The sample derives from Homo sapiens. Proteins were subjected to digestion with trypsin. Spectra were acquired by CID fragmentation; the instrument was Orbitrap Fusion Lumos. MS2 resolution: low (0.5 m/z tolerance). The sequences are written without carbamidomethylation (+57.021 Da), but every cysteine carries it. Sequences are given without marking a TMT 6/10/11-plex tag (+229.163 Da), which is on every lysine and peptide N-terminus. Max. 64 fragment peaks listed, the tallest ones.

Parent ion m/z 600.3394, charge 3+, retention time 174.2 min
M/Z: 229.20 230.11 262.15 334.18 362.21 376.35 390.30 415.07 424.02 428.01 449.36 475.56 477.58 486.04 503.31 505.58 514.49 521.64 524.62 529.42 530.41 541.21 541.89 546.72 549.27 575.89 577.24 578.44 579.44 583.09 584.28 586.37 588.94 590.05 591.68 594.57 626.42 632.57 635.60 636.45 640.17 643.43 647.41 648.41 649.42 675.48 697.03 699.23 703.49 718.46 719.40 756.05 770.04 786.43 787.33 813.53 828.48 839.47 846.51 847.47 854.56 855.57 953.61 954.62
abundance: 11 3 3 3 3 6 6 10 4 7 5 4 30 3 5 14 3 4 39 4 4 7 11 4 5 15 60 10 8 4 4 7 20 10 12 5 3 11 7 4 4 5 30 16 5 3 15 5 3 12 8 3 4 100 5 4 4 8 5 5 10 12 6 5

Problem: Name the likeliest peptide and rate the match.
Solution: WPLLDVQAGSLQSR
Probability correct: 99%

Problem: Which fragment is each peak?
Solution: 577.24 [b8++] | 477.58 [b6++] | 647.41 [y6] | 648.41 [y6 isotope] | 718.46 [y7] | 854.56 [b5] | 390.30 [y3] | 953.61 [b6] | 846.51 [y8] | 503.31 [y4] | 424.02 [y8++] | 262.15 [y2] | 626.42 [b3]